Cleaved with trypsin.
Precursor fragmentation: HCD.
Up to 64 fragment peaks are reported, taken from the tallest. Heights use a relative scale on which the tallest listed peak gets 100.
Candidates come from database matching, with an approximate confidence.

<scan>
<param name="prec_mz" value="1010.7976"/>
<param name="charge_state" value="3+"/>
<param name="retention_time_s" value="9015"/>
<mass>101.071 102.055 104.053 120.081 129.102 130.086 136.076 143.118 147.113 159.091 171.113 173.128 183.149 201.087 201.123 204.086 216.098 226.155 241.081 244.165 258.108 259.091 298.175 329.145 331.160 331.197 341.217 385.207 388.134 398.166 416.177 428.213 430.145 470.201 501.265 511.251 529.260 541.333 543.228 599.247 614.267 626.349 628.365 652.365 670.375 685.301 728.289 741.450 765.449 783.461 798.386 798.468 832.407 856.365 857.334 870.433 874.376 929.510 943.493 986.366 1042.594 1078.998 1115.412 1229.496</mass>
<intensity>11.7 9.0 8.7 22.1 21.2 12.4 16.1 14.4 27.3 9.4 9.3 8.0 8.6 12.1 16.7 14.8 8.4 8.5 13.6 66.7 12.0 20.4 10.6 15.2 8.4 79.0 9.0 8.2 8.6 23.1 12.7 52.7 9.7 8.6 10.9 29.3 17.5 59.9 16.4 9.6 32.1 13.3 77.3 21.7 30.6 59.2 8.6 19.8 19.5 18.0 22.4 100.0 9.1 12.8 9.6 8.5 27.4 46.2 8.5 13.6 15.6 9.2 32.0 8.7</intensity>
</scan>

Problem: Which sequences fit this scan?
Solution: AEQSISEEPGWEEEEEELMGISPISPK, 0.99

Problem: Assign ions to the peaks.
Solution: 798.468 -> y8; 331.197 -> y3; 628.365 -> y6; 244.165 -> y2; 541.333 -> y5; 929.510 -> y9; 511.251 -> b5-H2O; 874.376 -> b8; 147.113 -> y1; 398.166 -> b4-H2O; 129.102 -> y1-H2O; 259.091 -> int. EE; 741.450 -> y7; 529.260 -> b5; 201.123 -> int. SI; 1042.594 -> y10; 329.145 -> b3; 143.118 -> int. GI-CO; 241.081 -> int. EE-H2O; 856.365 -> b8-H2O; 416.177 -> b4; 130.086 -> y1-NH3; 201.087 -> b2; 258.108 -> int. EQ; 101.071 -> Q immonium; 501.265 -> a5; 298.175 -> int. ISP; 599.247 -> int. PGWEE; 159.091 -> W immonium; 171.113 -> int. GI; 1078.998 -> y19++; 102.055 -> E immonium; 104.053 -> M immonium; 388.134 -> int. EEE; 728.289 -> int. PGWEEE; 470.201 -> int. EPGW; 226.155 -> y2-H2O; 216.098 -> int. QS; 385.207 -> int. SPIS; 173.128 -> int. SI-CO